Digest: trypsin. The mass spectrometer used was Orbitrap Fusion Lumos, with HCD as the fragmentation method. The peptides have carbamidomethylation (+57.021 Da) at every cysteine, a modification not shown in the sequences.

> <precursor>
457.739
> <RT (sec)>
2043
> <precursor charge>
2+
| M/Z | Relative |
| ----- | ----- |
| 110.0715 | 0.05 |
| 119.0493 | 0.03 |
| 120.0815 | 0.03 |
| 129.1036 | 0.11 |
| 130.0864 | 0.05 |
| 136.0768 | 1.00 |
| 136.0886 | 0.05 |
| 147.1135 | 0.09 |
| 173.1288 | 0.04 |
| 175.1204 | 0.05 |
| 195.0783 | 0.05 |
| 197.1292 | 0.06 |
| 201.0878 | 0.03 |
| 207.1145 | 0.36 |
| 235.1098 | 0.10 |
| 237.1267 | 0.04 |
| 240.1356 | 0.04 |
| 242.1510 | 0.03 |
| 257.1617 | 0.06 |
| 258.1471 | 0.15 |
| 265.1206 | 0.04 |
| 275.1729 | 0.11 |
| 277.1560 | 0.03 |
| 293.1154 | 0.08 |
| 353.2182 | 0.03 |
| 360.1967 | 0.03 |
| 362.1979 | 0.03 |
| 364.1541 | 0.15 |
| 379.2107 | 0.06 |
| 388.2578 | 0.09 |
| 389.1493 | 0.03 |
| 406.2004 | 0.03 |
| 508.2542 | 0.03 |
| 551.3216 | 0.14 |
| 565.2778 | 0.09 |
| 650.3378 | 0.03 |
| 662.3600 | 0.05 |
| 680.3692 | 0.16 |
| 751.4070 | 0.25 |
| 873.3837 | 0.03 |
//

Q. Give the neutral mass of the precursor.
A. 913.463 Da. Working: subtract the proton mass 1.00728 from the m/z, then multiply by 2.

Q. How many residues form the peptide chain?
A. Number of residues: 7.

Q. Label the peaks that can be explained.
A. 147.1135 (y1+), 275.1729 (y2+), 388.2578 (y3+), 551.3216 (y4+), 680.3692 (y5+), 751.4070 (y6+), 235.1098 (b2+), 364.1541 (b3+), 129.1036 (y1-H2O+), 130.0864 (y1-NH3+), 257.1617 (y2-H2O+), 258.1471 (y2-NH3+), 662.3600 (y5-H2O+), 207.1145 (a2+), 201.0878 (AE internal), 242.1510 (LQ internal), 265.1206 (EY-CO internal), 277.1560 (YL internal), 293.1154 (EY internal), 406.2004 (EYL internal), 136.0768 (immonium Y)

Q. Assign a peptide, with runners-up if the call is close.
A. YAEYLQK
ID confidence: 0.99

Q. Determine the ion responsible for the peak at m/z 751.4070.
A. The peak at m/z 751.4070 is assigned to y6+, which represents the last 6 residues (AEYLQK), charge 1+.